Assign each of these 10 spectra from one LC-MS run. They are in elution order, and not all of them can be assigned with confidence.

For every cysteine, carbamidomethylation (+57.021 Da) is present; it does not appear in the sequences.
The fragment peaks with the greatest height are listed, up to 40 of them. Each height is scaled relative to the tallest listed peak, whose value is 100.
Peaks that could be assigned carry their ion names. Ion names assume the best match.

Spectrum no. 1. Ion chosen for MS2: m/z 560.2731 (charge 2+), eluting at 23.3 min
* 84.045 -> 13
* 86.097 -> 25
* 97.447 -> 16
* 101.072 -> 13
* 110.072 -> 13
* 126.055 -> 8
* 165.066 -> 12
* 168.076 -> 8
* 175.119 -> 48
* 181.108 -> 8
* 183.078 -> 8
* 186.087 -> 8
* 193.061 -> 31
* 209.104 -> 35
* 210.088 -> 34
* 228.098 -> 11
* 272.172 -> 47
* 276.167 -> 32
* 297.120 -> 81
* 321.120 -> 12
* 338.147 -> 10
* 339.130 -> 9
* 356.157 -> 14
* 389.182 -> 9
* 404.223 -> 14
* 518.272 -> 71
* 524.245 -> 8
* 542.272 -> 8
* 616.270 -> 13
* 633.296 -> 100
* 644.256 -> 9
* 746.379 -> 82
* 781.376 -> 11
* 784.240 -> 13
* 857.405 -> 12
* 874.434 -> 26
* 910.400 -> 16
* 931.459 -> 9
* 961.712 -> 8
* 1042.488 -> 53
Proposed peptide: none found

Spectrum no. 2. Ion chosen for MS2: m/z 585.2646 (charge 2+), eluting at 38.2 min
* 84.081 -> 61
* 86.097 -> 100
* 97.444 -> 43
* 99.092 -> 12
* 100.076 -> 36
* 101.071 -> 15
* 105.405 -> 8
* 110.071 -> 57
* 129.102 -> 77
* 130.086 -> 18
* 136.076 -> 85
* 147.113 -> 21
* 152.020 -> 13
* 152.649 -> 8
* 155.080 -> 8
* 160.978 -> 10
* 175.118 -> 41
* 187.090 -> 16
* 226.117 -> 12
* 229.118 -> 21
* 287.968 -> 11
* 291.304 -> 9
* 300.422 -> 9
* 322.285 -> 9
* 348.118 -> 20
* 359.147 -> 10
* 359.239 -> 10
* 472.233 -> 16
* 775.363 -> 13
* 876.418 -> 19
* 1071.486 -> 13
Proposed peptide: no peptide assigned

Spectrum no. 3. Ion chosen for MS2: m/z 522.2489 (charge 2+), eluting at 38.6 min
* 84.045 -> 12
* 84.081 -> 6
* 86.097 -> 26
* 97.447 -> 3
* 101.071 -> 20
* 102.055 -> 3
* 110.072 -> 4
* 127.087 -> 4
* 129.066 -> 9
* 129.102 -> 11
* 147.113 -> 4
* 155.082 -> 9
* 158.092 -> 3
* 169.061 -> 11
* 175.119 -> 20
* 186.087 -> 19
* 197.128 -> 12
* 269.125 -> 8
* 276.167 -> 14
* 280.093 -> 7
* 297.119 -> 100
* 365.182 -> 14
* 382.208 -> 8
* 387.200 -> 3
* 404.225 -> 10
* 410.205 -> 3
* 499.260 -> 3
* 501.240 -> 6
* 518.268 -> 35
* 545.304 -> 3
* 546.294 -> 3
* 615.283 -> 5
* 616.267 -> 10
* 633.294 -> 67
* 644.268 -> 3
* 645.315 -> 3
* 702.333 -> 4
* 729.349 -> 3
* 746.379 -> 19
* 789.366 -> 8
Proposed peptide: no peptide assigned

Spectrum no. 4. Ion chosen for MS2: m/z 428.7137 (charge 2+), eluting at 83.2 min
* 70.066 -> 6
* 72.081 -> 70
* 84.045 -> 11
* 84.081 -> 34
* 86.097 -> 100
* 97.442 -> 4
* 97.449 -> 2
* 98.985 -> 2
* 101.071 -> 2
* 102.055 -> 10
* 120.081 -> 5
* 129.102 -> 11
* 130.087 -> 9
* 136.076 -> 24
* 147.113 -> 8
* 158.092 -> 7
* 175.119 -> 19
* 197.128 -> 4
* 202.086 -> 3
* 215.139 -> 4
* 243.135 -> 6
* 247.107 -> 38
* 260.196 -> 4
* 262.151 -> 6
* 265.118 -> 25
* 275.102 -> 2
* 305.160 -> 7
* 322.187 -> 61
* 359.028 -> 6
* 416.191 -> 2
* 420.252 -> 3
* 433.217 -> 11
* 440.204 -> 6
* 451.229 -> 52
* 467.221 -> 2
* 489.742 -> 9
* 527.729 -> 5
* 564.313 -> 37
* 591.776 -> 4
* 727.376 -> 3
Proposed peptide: unassigned

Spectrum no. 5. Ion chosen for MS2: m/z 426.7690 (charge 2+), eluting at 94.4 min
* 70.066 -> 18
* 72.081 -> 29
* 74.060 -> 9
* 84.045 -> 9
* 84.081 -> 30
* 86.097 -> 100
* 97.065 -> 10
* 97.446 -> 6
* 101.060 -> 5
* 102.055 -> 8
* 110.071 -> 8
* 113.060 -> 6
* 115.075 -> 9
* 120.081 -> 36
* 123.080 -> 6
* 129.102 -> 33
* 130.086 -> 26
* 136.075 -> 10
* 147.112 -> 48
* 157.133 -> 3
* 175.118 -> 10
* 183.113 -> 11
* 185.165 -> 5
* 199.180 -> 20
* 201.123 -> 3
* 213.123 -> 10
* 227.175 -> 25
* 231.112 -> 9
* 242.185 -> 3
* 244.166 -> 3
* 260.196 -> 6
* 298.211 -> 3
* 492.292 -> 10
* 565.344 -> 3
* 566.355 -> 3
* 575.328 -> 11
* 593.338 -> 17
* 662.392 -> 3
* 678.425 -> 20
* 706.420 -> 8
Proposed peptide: no reliable match

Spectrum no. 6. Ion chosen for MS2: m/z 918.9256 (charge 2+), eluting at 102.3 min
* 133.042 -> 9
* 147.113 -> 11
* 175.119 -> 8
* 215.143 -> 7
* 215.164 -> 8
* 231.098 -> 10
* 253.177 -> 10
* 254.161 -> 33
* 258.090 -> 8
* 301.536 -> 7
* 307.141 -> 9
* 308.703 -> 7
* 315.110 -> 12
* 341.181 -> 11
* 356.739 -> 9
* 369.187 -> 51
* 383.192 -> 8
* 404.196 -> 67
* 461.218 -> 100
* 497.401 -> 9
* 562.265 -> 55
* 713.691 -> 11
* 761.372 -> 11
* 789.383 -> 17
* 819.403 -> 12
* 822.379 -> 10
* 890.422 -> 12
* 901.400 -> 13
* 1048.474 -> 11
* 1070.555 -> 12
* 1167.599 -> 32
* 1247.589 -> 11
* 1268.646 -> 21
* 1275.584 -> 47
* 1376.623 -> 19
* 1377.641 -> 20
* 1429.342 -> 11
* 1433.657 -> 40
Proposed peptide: not identified

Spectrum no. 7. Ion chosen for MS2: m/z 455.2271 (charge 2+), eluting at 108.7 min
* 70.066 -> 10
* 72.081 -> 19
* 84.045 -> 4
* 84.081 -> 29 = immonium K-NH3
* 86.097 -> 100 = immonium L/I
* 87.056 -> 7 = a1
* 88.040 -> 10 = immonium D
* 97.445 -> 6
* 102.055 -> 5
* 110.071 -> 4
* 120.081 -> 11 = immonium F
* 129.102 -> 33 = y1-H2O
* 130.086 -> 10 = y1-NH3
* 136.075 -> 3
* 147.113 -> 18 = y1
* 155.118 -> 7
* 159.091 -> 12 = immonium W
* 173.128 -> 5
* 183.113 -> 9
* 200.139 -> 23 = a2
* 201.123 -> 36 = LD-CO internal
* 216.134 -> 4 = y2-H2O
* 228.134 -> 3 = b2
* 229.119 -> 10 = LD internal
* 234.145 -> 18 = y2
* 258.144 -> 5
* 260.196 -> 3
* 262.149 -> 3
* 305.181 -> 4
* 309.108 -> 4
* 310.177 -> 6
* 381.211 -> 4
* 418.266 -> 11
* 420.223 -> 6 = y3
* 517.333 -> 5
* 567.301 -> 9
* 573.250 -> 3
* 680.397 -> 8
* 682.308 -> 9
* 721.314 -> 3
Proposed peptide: NLDFWSK, probability 0.80; other, probability 0.20

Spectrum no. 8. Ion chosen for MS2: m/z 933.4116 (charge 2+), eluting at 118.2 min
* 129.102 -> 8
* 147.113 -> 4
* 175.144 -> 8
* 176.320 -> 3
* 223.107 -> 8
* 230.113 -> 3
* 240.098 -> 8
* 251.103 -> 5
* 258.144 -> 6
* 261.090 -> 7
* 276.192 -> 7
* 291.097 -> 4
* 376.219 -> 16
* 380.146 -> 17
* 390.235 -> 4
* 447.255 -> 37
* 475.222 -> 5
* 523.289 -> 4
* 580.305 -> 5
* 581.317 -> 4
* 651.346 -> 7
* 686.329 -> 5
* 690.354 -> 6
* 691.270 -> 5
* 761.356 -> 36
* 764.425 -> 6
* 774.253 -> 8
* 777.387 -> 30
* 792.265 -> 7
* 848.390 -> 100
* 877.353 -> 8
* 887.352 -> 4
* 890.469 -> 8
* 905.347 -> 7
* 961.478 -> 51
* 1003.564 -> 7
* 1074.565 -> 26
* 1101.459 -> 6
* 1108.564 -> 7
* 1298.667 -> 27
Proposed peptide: not identified

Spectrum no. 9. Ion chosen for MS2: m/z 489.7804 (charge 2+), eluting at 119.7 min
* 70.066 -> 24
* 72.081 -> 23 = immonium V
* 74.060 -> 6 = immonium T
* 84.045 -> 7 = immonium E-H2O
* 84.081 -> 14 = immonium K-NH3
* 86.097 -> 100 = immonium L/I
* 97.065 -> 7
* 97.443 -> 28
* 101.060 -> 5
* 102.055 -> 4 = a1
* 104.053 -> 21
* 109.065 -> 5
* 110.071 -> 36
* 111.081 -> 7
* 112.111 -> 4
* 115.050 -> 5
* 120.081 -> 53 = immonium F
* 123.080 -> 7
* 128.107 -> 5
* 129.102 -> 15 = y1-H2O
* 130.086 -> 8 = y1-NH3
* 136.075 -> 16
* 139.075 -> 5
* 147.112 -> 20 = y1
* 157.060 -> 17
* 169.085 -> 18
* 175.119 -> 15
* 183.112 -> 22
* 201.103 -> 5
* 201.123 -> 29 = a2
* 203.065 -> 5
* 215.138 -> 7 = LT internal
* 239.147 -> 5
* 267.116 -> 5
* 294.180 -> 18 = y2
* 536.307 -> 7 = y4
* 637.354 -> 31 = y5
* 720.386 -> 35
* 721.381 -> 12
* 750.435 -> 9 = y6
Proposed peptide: EVLTEIFK, probability 0.90

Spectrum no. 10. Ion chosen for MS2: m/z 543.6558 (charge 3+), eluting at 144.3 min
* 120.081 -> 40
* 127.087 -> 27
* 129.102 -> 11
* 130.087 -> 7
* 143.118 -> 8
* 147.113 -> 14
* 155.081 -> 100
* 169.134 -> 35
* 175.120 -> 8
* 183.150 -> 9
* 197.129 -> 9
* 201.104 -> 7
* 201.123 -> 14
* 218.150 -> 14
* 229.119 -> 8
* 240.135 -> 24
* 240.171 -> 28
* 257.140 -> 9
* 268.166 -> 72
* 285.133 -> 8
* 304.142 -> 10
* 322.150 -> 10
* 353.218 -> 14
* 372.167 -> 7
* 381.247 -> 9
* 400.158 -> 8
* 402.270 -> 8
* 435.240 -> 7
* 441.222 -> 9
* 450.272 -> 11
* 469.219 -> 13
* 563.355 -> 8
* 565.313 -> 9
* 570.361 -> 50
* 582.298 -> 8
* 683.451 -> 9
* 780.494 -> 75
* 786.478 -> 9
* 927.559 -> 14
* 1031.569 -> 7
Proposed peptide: no confident match

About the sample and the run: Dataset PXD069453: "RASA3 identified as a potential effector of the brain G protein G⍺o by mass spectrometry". Biological source: Mus musculus. Sample details: material: whole brain lysate immunoprecipitate; treatment: control IgG IP; extract: gel plug in-gel tryptic digest. The digestion used trypsin. The instrument was Q Exactive Plus, and the fragmentation method was HCD.